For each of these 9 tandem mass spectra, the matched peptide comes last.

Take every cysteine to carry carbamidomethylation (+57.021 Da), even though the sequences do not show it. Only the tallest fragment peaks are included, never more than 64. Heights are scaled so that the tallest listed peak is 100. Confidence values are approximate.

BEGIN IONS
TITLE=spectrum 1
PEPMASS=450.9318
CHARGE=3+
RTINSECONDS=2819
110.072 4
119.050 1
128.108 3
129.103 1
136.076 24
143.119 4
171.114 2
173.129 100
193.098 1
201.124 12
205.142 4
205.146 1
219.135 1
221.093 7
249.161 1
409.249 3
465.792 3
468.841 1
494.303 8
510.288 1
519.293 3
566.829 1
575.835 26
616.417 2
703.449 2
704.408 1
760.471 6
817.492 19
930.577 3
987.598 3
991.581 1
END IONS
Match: SLYGLGGSKRISI (almost certain)
Neutral mass: 1349.774 Da
Fragment assignments:
219.135: y2
616.417: y5
703.449: y6
760.471: y7
817.492: y8
409.249: y8(2+)
930.577: y9
465.792: y9(2+)
987.598: y10
494.303: y10(2+)
575.835: y11(2+)
201.124: b2
510.288: b10(2+)
566.829: b11(2+)
173.129: a2
143.119: internal-GL-CO
171.114: internal-GL
193.098: internal-YG-CO
221.093: internal-YG
136.076: imm Y

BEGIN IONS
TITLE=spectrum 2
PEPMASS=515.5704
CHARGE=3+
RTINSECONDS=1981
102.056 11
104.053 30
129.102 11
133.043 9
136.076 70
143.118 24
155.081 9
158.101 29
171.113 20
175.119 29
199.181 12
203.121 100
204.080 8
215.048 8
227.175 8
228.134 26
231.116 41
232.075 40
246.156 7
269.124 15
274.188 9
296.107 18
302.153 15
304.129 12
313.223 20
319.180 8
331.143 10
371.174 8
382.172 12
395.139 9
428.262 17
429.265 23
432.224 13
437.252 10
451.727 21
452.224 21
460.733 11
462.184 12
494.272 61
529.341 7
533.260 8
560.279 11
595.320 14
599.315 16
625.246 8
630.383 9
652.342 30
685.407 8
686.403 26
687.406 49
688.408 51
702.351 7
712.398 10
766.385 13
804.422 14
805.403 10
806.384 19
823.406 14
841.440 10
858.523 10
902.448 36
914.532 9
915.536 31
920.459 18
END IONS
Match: MVACYPGNGTGYVR (almost certain)
Neutral mass: 1543.689 Da
Fragment assignments:
175.119: y1
274.188: y2
437.252: y3
494.272: y4
595.320: y5
652.342: y6
766.385: y7
823.406: y8
920.459: y9
460.733: y9(2+)
231.116: b2
302.153: b3
462.184: b4
625.246: b5
805.403: y8-H2O
806.384: y8-NH3
902.448: y9-H2O
451.727: y9-H2O(2+)
452.224: y9-NH3(2+)
533.260: y10-H2O(2+)
203.121: a2
143.118: internal-VA-CO
155.081: internal-PG
171.113: internal-VA
204.080: internal-AC-CO
232.075: internal-AC
269.124: internal-PGN
331.143: internal-VAC
395.139: internal-ACY
104.053: imm M
133.043: imm C(cam)
136.076: imm Y

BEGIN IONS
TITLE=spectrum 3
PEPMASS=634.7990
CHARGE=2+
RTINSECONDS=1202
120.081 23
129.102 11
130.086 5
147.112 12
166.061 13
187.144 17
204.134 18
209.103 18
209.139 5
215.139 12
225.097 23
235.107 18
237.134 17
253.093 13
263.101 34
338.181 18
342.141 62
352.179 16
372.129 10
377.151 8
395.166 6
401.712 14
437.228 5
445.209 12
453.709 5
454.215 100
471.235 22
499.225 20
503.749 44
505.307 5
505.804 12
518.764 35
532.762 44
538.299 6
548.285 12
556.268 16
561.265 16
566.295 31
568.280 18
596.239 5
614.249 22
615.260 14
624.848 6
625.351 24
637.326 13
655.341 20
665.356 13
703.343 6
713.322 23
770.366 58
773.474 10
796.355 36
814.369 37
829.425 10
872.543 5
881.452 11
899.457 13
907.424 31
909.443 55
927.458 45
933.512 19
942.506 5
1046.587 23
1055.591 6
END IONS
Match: FDVHDVTLHAD (almost certain)
From protein: Elongation factor 2 (EEF2, P13639) | Taxon: Homo sapiens | Neutral mass: 1267.583 Da
Fragment assignments:
342.141: y3
556.268: y5
655.341: y6
770.366: y7
907.424: y8
454.215: y8(2+)
503.749: y9(2+)
561.265: y10(2+)
263.101: b2
499.225: b4
614.249: b5
713.322: b6
814.369: b7
927.458: b8
532.762: b9(2+)
568.280: b10(2+)
637.326: y6-H2O
445.209: y8-H2O(2+)
596.239: b5-H2O
796.355: b7-H2O
909.443: b8-H2O
235.107: a2
471.235: a4
899.457: a8
187.144: internal-TL-CO
209.103: internal-HA
209.139: internal-VH-CO
215.139: internal-TL
225.097: internal-HD-CO
237.134: internal-VH
253.093: internal-HD
120.081: imm F

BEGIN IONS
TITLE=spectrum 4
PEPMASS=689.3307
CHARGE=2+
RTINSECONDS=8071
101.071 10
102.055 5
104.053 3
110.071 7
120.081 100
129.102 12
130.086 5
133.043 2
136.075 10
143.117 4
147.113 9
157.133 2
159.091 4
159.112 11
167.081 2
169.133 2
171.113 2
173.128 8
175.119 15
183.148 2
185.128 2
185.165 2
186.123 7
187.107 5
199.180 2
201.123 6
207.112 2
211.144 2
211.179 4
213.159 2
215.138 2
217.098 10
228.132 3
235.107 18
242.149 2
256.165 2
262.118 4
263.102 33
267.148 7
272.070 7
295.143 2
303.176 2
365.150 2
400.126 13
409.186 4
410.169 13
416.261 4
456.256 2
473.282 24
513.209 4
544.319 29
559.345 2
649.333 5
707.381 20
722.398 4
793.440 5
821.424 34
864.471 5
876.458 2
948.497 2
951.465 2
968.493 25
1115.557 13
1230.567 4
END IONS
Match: FDFFNYAGLQR (almost certain)
From protein: Beta-glucuronidase (GUSB, P08236) | Taxon: Homo sapiens | Neutral mass: 1376.647 Da
Fragment assignments:
175.119: y1
303.176: y2
416.261: y3
473.282: y4
544.319: y5
707.381: y6
821.424: y7
968.493: y8
1115.557: y9
263.102: b2
410.169: b3
456.256: y4-NH3
951.465: y8-NH3
235.107: a2
143.117: internal-GL-CO
171.113: internal-GL
242.149: internal-LQ
262.118: internal-FN
267.148: internal-FF-CO
295.143: internal-FF
409.186: internal-FFN
101.071: imm Q
120.081: imm F
136.075: imm Y

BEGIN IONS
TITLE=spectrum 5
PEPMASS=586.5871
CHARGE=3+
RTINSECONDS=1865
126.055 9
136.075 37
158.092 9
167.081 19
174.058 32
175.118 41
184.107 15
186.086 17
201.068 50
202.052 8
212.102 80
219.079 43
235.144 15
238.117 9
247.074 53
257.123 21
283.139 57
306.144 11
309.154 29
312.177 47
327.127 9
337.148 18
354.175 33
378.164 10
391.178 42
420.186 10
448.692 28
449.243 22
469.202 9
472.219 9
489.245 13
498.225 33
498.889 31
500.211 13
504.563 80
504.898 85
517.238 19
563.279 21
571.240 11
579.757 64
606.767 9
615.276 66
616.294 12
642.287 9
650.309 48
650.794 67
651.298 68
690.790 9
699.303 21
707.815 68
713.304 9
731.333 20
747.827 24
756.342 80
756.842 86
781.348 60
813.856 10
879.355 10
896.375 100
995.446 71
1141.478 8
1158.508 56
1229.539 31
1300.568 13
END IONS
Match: MDPNAAYVN[+0.9840]MSNHHR (almost certain)
From protein: Corticosteroid-binding globulin (SERPINA6, P08185) | Taxon: Homo sapiens | Neutral mass: 1756.739 Da
Fragment assignments:
175.118: y1
312.177: y2
563.279: y4
650.309: y5
781.348: y6
391.178: y6(2+)
896.375: y7
448.692: y7(2+)
995.446: y8
498.225: y8(2+)
1158.508: y9
579.757: y9(2+)
1229.539: y10
615.276: y10(2+)
650.794: y11(2+)
707.815: y12(2+)
756.342: y13(2+)
504.563: y13(3+)
813.856: y14(2+)
247.074: b2
158.092: y1-NH3
879.355: y7-NH3
1141.478: y9-NH3
571.240: y9-NH3(2+)
606.767: y10-NH3(2+)
642.287: y11-NH3(2+)
699.303: y12-NH3(2+)
747.827: y13-NH3(2+)
219.079: a2
184.107: internal-PN-CO
186.086: internal-NA
212.102: internal-PN
257.123: internal-NAA
283.139: internal-PNA
306.144: internal-AAY
327.127: internal-DPN
354.175: internal-PNAA
378.164: internal-YVN[+0.9840]
420.186: internal-NAAY
517.238: internal-PNAAY
136.075: imm Y
504.898: y13(3+) 13C
651.298: y11(2+) 13C
756.842: y13(2+) 13C

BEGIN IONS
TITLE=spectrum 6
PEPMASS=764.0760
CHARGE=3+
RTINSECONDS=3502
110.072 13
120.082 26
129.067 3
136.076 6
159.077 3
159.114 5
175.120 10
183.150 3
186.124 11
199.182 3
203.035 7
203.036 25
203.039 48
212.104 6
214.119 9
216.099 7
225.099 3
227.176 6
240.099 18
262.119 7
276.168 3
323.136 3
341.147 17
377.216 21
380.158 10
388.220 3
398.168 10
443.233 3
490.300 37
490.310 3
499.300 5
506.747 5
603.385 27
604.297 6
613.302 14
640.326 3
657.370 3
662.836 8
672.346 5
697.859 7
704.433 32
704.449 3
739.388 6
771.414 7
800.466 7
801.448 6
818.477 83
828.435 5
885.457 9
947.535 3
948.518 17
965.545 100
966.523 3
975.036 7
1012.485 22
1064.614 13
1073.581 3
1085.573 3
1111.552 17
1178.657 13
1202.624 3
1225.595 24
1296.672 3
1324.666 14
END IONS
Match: [+42.0106]-AGERRKGTDVNVFNTILTTR (highly likely)
From protein: Annexin A1 (ANXA1, P04083) | Taxon: Homo sapiens | Neutral mass: 2289.206 Da
Fragment assignments:
175.120: y1
276.168: y2
377.216: y3
490.300: y4
603.385: y5
704.433: y6
818.477: y7
965.545: y8
1064.614: y9
1178.657: y10
800.466: y7-H2O
801.448: y7-NH3
947.535: y8-H2O
948.518: y8-NH3
159.077: internal-GT
186.124: internal-KG
199.182: internal-IL-CO
214.119: internal-VN
216.099: internal-NT
227.176: internal-IL
262.119: internal-FN
120.082: imm F

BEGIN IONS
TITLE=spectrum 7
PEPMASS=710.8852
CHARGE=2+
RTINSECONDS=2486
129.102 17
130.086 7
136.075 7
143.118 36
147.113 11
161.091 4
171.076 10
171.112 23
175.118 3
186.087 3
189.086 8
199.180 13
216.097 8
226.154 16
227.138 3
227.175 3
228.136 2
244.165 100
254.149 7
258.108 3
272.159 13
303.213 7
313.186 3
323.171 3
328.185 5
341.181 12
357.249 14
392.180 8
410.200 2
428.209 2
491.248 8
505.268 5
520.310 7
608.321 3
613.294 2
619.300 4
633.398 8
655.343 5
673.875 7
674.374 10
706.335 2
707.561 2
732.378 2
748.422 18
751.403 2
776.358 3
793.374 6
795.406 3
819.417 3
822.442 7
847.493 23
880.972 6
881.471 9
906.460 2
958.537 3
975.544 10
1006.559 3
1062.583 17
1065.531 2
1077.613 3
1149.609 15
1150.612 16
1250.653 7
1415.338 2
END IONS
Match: GLTSSQVDLYIPK (almost certain)
From protein: Corticosteroid-binding globulin (SERPINA6, P08185) | Taxon: Homo sapiens | Neutral mass: 1419.756 Da
Fragment assignments:
147.113: y1
244.165: y2
357.249: y3
520.310: y4
633.398: y5
748.422: y6
847.493: y7
975.544: y8
1062.583: y9
1149.609: y10
1250.653: y11
171.112: b2
272.159: b3
129.102: y1-H2O
130.086: y1-NH3
226.154: y2-H2O
227.138: y2-NH3
254.149: b3-H2O
341.181: b4-H2O
428.209: b5-H2O
655.343: b7-H2O
143.118: a2
161.091: internal-TS-CO
171.076: internal-TS-H2O
189.086: internal-TS
216.097: internal-SQ
228.136: internal-QV
328.185: internal-VDL
392.180: internal-DLY
491.248: internal-VDLY
505.268: internal-DLYI
136.075: imm Y
1150.612: y10 13C

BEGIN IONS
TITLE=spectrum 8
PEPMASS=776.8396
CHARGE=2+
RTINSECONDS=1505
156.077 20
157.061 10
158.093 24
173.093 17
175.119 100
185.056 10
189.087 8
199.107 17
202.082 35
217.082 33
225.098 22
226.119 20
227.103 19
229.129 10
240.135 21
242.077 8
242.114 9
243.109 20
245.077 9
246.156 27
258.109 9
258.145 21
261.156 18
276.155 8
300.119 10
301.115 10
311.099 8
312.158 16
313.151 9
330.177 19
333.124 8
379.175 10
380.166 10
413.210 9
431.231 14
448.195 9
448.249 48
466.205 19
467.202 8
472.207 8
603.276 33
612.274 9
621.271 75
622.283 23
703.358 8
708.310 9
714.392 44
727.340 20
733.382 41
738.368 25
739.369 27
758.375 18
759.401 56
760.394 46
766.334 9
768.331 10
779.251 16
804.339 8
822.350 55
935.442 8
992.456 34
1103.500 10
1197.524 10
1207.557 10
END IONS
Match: NSGSSQGLGGSPGSHSH (almost certain)
Neutral mass: 1551.665 Da
Fragment assignments:
156.077: y1
243.109: y2
380.166: y3
467.202: y4
621.271: y6
708.310: y7
822.350: y9
935.442: y10
992.456: y11
1207.557: y13
202.082: b2
225.098: y2-H2O
804.339: y9-H2O
1103.500: y12-NH3
185.056: b2-NH3
242.077: b3-NH3
768.331: precursor-NH3(2+)
242.114: internal-GSP
379.175: internal-PGSH
466.205: internal-PGSHS

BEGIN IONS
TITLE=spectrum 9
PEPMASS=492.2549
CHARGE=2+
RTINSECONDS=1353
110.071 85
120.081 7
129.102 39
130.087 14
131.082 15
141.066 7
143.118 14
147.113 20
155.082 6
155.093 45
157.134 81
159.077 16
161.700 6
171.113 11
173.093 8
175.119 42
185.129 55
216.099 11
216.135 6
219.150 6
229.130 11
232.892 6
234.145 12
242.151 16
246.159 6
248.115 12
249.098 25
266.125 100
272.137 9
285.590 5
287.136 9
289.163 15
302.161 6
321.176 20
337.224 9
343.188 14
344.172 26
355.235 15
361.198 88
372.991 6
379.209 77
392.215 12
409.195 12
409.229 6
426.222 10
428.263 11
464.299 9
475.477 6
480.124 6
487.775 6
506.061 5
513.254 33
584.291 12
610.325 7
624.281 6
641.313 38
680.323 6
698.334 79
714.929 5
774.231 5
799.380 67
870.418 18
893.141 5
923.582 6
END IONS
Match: LATGGASHNR (almost certain)
From protein: Xylulose kinase (XYLB, O75191) | Taxon: Homo sapiens | Neutral mass: 982.495 Da
Fragment assignments:
175.119: y1
289.163: y2
426.222: y3
513.254: y4
584.291: y5
641.313: y6
698.334: y7
799.380: y8
870.418: y9
185.129: b2
272.137: y2-NH3
409.195: y3-NH3
624.281: y6-NH3
680.323: y7-H2O
157.134: a2
131.082: internal-TG-CO
141.066: internal-TG-H2O
155.082: internal-AT-H2O
159.077: internal-TG
173.093: internal-AT
216.099: internal-TGG
287.136: internal-ATGG
110.071: imm H

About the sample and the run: The material is from Homo sapiens. For these spectra the fragmentation method was HCD.